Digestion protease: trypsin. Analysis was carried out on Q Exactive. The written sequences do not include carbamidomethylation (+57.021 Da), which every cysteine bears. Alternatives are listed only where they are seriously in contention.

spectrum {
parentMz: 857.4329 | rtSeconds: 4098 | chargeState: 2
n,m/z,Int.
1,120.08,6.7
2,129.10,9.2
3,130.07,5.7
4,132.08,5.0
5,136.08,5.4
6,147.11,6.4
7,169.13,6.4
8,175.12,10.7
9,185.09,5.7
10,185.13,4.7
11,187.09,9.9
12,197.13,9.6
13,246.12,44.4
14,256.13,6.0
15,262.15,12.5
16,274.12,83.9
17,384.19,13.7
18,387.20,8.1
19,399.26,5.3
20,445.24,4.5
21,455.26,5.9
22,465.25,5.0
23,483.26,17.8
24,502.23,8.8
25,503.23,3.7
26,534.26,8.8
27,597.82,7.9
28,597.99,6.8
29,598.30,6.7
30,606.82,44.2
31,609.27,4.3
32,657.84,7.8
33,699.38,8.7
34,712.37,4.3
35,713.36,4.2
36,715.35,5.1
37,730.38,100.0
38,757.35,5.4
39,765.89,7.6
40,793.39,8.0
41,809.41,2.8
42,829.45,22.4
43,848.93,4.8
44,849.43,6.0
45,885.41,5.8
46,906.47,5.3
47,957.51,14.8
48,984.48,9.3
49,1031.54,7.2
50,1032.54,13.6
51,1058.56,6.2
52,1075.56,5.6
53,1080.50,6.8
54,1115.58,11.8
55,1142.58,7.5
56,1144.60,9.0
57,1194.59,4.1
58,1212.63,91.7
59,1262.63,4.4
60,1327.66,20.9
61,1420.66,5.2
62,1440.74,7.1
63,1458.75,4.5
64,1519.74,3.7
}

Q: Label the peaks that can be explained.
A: int. VP-CO (169.13), y1 (175.12), int. VP (197.13), a2 (246.12), int. PGT (256.13), b2 (274.12), int. PGTQ (384.19), b3 (387.20), int. PGTQV (483.26), b4 (502.23), y5 (534.26), y12-H2O^2 (597.82), y12^2 (606.82), y7-H2O (712.37), y7-NH3 (713.36), y7 (730.38), b7 (757.35), y8 (829.45), b8 (885.41), y9 (957.51), b9 (984.48), y10 (1058.56), y11 (1115.58), y12 (1212.63), y13 (1327.66), y14 (1440.74)

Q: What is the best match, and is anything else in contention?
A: SWLDPGTQVPVGSTNR (0.99)

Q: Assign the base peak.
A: The signal at m/z 730.38 corresponds to y7, namely the last 7 residues (PVGSTNR), charge 1+.